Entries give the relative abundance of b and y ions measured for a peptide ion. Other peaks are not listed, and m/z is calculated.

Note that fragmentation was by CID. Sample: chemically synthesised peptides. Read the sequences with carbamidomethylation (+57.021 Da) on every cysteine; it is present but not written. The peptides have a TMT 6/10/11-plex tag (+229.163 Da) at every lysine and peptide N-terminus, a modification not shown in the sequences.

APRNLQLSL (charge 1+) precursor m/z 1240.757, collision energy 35
[940.557,100] "y8+"
[1109.663,75] "b8+"
[1022.631,32] "b7+"
[909.547,26] "b6+"
[668.404,25] "b4+"
[554.361,24] "b3+"
[781.488,24] "b5+"
[687.404,3] "y6+"
[843.505,3] "y7+"
[398.260,1] "b2+"

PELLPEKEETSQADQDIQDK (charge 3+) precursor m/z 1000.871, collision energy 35
[1135.084,100] "b16++"
[1013.541,96] "b14++"
[1313.168,96] "b19++"
[1160.089,83] "y16++"
[376.276,78] "y1+"
[732.445,56] "y4+"
[682.434,54] "b4+"
[975.531,44] "y6+"
[569.350,42] "b3+"
[920.509,38] "b12++"
[456.266,37] "b2+"
[1161.595,37] "y8+"
[1047.042,26] "y14++"
[762.440,22] "b9++"
[847.472,22] "y5+"
[697.918,20] "b8++"
[1077.570,19] "b15++"
[1090.558,19] "y7+"
[1191.626,19] "b17++"
[956.027,18] "b13++"
[1216.631,18] "y17++"
[619.361,17] "y3+"
[1255.655,16] "b18++"
[1273.173,16] "y18++"
[908.529,14] "b6+"
[812.964,13] "b10++"
[856.480,12] "b11++"
[1477.733,11] "y11+"
[491.303,10] "y2+"
[1376.686,10] "y10+"
[633.397,9] "b7++"
[803.892,4] "y12++"
[1289.653,4] "y9+"
[1606.776,4] "y12+"
[1265.787,3] "b7+"
[688.846,2] "y10++"
[739.370,2] "y11++"
[1111.563,2] "y15++"
[1337.695,2] "y19++"
[1394.830,2] "b8+"
[1523.872,2] "b9+"
[1624.920,2] "b10+"
[1735.818,2] "y13+"
[581.301,1] "y8++"
[779.486,1] "b5+"
[868.413,1] "y13++"

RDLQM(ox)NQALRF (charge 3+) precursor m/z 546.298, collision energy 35
[251.153,100] "b2++"
[501.298,100] "b2+"
[506.309,100] "y4+"
[502.263,50] "b6++"
[601.811,50] "b8++"
[626.311,50] "y10++"
[658.353,50] "b9++"

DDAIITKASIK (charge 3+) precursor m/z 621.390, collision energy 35
[701.974,100] "y9++"
[460.224,55] "b2+"
[644.345,33] "b4+"
[759.487,31] "y10++"
[553.371,28] "y6++"
[608.371,26] "b7++"
[687.406,25] "b9++"
[647.429,24] "y4+"
[376.276,22] "y1+"
[576.392,22] "y3+"
[609.913,19] "y7++"
[531.261,16] "b3+"
[743.948,16] "b10++"
[643.890,14] "b8++"
[345.197,13] "b1+"
[502.847,13] "y5++"
[489.360,12] "y2+"
[757.429,12] "b5+"
[666.455,9] "y8++"
[858.477,6] "b6+"
[1105.734,4] "y6+"
[1004.687,3] "y5+"
[1218.819,2] "y7+"
[1331.903,1] "y8+"

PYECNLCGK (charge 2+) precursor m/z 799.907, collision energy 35
[980.485,100] "y6+"
[619.329,95] "b3+"
[593.328,86] "y3+"
[893.402,49] "b5+"
[433.297,45] "y2+"
[706.412,45] "y4+"
[1006.487,44] "b6+"
[490.286,40] "b2+"
[779.360,40] "b4+"
[1109.528,40] "y7+"
[820.455,33] "y5+"
[376.276,26] "y1+"
[1166.517,26] "b7+"
[1272.591,17] "y8+"
[1223.539,16] "b8+"
[636.799,5] "y8++"
[555.268,3] "y7++"
[327.223,1] "b1+"

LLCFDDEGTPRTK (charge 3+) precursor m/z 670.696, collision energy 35
[509.298,100] "y7++"
[566.812,46] "y8++"
[993.491,37] "b6+"
[444.777,34] "y6++"
[878.464,21] "b5+"
[834.417,12] "y12++"
[1122.534,10] "b7+"
[343.254,7] "b1+"
[616.369,7] "b3+"
[777.875,7] "y11++"
[456.338,6] "b2+"
[477.323,6] "y2+"
[365.742,4] "y4++"
[697.859,4] "y10++"
[376.276,3] "y1+"
[624.325,2] "y9++"
[730.477,2] "y4+"
[763.437,2] "b4+"
[767.382,2] "b11++"
[1280.603,2] "b9+"
[888.546,1] "y6+"
[1017.589,1] "y7+"
[1179.555,1] "b8+"

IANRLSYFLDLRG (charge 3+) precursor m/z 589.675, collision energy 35
[711.901,100] "b10++"
[345.224,27] "y3+"
[712.886,24] "y12++"
[343.254,2] "b1+"
[542.295,2] "y9++"
[573.336,2] "y5+"
[597.845,2] "b8++"
[654.387,2] "b9++"
[768.443,2] "b11++"
[230.629,1] "y4++"
[524.311,1] "b7++"
[720.404,1] "y6+"

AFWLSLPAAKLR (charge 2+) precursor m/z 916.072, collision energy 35
[884.588,100] "y6+"
[1084.704,55] "y8+"
[634.355,36] "b3+"
[1197.788,35] "y9+"
[747.439,34] "b4+"
[834.471,34] "b5+"
[448.276,24] "b2+"
[1383.867,20] "y10+"
[997.672,18] "y7+"
[947.555,14] "b6+"
[1530.936,14] "y11+"
[301.207,11] "b1+"
[765.972,8] "y11++"
[772.474,8] "b10++"
[829.016,8] "b11++"
[1657.024,6] "b11+"
[716.498,4] "y4+"
[645.461,3] "y3+"
[692.437,3] "y10++"
[787.535,3] "y5+"
[542.856,2] "y8++"
[599.398,2] "y9++"
[1044.608,2] "b7+"
[1115.645,2] "b8+"
[1186.682,2] "b9+"
[1543.940,2] "b10+"
[499.340,1] "y7++"

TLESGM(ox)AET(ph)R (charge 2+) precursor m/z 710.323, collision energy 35
[1064.513,100] "b8+"
[573.345,92] "b3+"
[847.302,51] "y7+"
[864.433,24] "b6+"
[356.133,23] "y2+"
[331.218,20] "b1+"
[760.270,17] "y6+"
[444.302,16] "b2+"
[1089.428,14] "y9+"
[545.218,13] "y9++"
[935.471,13] "b7+"
[556.213,11] "y4+"
[717.398,11] "b5+"
[1245.527,7] "b9+"
[485.176,6] "y3+"
[703.248,5] "y5+"
[976.344,5] "y8+"
[352.128,4] "y5++"
[424.154,2] "y7++"
[488.676,2] "y8++"

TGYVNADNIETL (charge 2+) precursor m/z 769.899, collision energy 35
[704.346,100] "y6+"
[589.319,78] "y5+"
[1177.605,38] "b9+"
[1306.648,22] "b10+"
[650.371,19] "b4+"
[1064.521,14] "b8+"
[835.451,12] "b6+"
[889.426,10] "y8+"
[362.192,7] "y3+"
[950.478,7] "b7+"
[233.150,5] "y2+"
[551.303,5] "b3+"
[331.218,2] "b1+"
[475.276,2] "y4+"
[988.495,2] "y9+"